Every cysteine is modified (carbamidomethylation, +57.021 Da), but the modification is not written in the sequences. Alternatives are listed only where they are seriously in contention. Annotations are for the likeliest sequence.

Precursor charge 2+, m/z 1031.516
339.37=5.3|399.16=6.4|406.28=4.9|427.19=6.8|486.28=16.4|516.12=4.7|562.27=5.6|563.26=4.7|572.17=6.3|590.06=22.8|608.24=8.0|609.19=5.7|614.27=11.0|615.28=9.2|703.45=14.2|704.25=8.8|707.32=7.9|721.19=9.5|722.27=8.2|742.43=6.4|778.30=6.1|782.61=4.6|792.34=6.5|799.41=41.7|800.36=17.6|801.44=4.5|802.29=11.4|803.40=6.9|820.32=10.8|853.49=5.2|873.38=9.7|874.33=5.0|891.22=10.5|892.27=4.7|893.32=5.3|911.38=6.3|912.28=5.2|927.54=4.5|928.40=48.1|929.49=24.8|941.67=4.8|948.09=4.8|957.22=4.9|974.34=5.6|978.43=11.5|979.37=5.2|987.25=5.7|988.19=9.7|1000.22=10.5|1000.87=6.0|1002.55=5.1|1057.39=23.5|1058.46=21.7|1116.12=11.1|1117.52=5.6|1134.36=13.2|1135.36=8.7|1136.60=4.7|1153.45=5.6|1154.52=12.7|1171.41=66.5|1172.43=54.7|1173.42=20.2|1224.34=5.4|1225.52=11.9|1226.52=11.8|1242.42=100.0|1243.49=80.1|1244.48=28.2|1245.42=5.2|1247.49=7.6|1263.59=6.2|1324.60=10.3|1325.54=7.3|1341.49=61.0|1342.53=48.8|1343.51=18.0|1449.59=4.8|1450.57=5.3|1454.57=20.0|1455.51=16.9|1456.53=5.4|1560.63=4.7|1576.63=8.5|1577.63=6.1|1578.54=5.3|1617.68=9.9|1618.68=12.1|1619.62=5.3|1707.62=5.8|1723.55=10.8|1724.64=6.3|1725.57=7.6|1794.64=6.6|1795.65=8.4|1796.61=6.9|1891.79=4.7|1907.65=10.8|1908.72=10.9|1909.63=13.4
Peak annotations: 1242.42 y11, 1243.49 y11+i, 1171.41 y10, 1341.49 y12, 1172.43 y10+i, 1342.53 y12+i, 928.40 y8, 799.41 y7, 929.49 y8+i, 1057.39 y9, 590.06 b5-H2O, 1454.57 y13, 800.36 y7+i, 1455.51 y13+i, 486.28 y4, 1134.36 b10, 1618.68 y14+i, 1225.52 y11-NH3, 802.29 b7-H2O, 614.27 y5, 1908.72 b17+i, 820.32 b7, 1723.55 b15, 1907.65 b17, 891.22 b8, 1324.60 y12-NH3, 1617.68 y14, 873.38 b8-H2O, 721.19 b6, 1135.36 b10+i, 1576.63 b14, 1795.65 b16+i, 608.24 b5, 1325.54 y12-NH3+i, 803.40 b7-H2O+i, 1794.64 b16, 792.34 a7, 742.43 y6, 911.38 y8-NH3, 1724.64 b15+i, 1577.63 b14+i, 987.25 b9-H2O, 1153.45 y10-H2O, 874.33 b8-H2O+i, 892.27 b8+i
Likeliest peptide: ESDIYIVANEEGQQFALK[Label:13C(6)15N(2)], probability 0.99
Modified residues: a heavy SILAC label on K18; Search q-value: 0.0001; From protein: Serine/threonine-protein kinase RIO2 (RIOK2, Q9BVS4); Protein positions: 106-123; Taxon: Homo sapiens

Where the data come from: Sampled organism(s): Homo sapiens. Conditions of this sample: strain: RPE-1; material: cell lysate; extract: GFP nanotrap immunoprecipitation; silac channels: GFP (light), GFP-SNX3 (medium), GFP-SNX12 (heavy). Cleavage enzyme: trypsin. MS/MS on LTQ Orbitrap Velos, fragmentation by CID. MS2 resolution: low (0.5 m/z tolerance).